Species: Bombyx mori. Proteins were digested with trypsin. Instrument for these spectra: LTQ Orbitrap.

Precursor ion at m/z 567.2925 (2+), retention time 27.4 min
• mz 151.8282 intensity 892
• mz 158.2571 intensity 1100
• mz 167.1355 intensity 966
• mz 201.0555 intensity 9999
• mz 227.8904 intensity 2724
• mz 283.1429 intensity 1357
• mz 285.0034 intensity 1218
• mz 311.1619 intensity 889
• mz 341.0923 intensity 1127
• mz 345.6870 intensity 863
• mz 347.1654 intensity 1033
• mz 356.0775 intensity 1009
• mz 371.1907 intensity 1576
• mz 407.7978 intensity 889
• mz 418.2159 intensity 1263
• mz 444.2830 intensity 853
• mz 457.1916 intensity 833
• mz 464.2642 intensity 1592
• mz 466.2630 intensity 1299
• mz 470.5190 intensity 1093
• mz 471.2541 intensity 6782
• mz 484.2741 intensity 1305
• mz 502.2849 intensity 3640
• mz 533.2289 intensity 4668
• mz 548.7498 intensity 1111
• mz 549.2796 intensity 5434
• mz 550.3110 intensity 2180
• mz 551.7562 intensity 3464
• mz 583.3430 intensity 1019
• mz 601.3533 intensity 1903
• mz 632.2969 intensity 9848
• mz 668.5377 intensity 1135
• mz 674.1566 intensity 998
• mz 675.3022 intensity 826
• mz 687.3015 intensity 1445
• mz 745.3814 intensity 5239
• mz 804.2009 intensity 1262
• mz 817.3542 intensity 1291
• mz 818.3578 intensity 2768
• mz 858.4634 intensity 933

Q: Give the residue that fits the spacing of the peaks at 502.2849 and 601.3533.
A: The match is valine (V): gap 99.0684, residue mass 99.0684.

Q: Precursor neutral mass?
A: The value is 1132.570 Da, the product of (m/z − 1.00728) and 2.

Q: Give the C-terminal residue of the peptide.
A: R (arginine).

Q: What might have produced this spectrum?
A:
* SSTLIVDADGR - 0.99

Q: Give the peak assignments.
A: 347.1654 y3; 533.2289 y5; 632.2969 y6; 745.3814 y7; 858.4634 y8; 502.2849 b5; 601.3533 b6; 471.2541 y9-H2O++; 371.1907 b4-H2O; 484.2741 b5-H2O; 583.3430 b6-H2O

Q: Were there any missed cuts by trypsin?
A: No.

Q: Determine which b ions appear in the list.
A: b5 and b6.

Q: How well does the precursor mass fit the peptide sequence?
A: That is an error of -1.7 ppm, since the calculated m/z is 567.2935.